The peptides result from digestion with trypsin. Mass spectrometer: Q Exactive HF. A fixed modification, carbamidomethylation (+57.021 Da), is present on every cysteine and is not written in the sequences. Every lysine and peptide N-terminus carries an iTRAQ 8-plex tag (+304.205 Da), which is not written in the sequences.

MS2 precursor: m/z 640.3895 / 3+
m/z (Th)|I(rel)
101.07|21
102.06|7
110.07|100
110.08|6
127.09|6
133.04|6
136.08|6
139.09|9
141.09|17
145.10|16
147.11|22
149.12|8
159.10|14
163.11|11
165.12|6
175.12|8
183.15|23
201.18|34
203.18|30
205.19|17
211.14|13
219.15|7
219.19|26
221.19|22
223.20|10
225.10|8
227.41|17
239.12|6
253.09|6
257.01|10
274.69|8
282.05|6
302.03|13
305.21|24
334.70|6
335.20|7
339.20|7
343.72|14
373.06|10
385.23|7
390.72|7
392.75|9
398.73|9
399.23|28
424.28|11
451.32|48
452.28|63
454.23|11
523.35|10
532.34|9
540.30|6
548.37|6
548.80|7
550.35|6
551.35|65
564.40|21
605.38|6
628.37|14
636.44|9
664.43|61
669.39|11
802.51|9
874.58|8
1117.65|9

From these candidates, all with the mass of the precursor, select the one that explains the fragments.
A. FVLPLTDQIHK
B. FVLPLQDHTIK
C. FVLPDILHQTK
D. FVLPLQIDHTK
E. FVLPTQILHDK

Choice B (FVLPLQDHTIK).

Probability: 99%
Fragment matches:
| m/z | ion |
|---|---|
| 451.32 | y_1 |
| 564.40 | y_2 |
| 802.51 | y_4 |
| 628.37 | y_8++ |
| 452.28 | b_1 |
| 551.35 | b_2 |
| 664.43 | b_3 |
| 874.58 | b_5 |
| 1117.65 | b_7 |
| 392.75 | y_4-H2O++ |
| 669.39 | b_9-H2O++ |
| 424.28 | a_1 |
| 523.35 | a_2 |
| 636.44 | a_3 |
| 183.15 | LP-CO internal |
| 211.14 | LP internal |
| 225.10 | DH-CO internal |
| 253.09 | DH internal |
| 339.20 | PLQ internal |
| 454.23 | PLQD internal |
| 101.07 | Q immonium |
| 110.07 | H immonium |